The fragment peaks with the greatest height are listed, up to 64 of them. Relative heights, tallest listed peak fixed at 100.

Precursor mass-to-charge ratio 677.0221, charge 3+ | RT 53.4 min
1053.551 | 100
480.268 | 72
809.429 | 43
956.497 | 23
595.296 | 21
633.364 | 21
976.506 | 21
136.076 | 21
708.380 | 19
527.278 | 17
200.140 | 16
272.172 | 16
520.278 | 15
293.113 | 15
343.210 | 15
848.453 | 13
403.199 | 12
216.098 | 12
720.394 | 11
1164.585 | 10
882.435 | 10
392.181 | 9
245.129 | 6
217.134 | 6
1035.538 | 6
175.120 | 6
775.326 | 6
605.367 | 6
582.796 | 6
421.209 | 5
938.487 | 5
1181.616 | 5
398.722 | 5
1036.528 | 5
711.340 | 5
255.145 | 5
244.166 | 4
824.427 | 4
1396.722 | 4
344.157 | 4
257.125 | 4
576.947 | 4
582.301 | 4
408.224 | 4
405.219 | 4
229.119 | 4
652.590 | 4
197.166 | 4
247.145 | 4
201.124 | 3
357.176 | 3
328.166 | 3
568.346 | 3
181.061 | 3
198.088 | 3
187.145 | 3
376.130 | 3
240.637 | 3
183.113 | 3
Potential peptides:
  KYEVLSQQPFTLDHAPR - 99%
Modified residues: none; Error: +0.8 ppm; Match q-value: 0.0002; Protein's organism: Mus musculus; Precursor neutral mass: 2028.044 Da
Marked peaks:
1053.551  y9
480.268  y4
809.429  y7
956.497  y8
595.296  y5
633.364  b5
976.506  b8
136.076  imm Y
708.380  y6
527.278  y9^2
272.172  y2
520.278  b4
293.113  YE internal
343.210  y3
848.453  b7
403.199  b3-H2O
216.098  SQ internal
720.394  b6
1164.585  y10-NH3
392.181  YEV internal
245.129  PF internal
217.134  PF-CO internal
1035.538  y9-H2O
175.120  y1
605.367  a5
582.796  y10-NH3^2
421.209  b3
938.487  y8-H2O
1181.616  y10
1036.528  y9-NH3
255.145  y2-NH3
344.157  SQQ internal
257.125  QQ internal
582.301  y10-H2O^2
405.219  y7^2
229.119  EV internal
201.124  LS internal
198.088  SQ-H2O internal
240.637  y4^2
183.113  LS-H2O internal

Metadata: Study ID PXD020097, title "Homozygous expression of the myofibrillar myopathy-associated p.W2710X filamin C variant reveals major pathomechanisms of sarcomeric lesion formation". The biological source of the sample is Mus musculus. Sample details: material: soleus muscle fiber sarcoplasm, laser-microdissected; extract: tryptic digest. Peptides were generated by digestion with trypsin. Instrument = Q Exactive.